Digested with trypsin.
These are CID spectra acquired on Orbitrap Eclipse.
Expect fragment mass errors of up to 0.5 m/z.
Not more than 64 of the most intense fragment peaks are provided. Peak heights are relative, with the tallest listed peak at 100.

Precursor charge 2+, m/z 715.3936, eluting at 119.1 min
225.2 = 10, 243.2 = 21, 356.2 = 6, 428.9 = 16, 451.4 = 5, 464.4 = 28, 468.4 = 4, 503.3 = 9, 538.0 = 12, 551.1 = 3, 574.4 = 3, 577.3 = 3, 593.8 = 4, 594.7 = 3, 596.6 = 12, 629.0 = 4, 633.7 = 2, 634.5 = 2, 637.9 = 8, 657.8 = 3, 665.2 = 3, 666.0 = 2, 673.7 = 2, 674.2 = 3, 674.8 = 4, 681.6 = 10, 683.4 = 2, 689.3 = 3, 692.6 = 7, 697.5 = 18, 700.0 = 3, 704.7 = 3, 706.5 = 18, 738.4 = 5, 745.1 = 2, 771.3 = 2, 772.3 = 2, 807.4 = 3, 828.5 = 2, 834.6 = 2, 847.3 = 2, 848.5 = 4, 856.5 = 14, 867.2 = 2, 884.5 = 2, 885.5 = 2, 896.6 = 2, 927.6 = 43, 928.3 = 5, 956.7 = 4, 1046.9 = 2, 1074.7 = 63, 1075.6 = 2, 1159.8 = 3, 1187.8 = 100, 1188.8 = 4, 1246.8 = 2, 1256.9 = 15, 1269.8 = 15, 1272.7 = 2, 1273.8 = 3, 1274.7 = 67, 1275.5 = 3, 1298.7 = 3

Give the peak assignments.
225.2 (y2-H2O+) | 243.2 (y2+) | 356.2 (y3+) | 468.4 (b1+) | 503.3 (y4+) | 574.4 (y5+) | 596.6 (b2+) | 681.6 (a3+) | 692.6 (b3-NH3+) | 706.5 (precursor-H2O++) | 828.5 (a4+) | 834.6 (y7+) | 856.5 (b4+) | 927.6 (b5+) | 1074.7 (b6+) | 1075.6 (b6+ isotope) | 1159.8 (a7+) | 1187.8 (b7+) | 1188.8 (b7+ isotope) | 1246.8 (a8+) | 1256.9 (b8-H2O+) | 1274.7 (b8+) | 1275.5 (b8+ isotope)

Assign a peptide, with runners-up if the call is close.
{"(tmtpro)-YQLFAFISH": "very strong"}

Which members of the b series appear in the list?
b1, b2, b4, b5, b6, b7 and b8.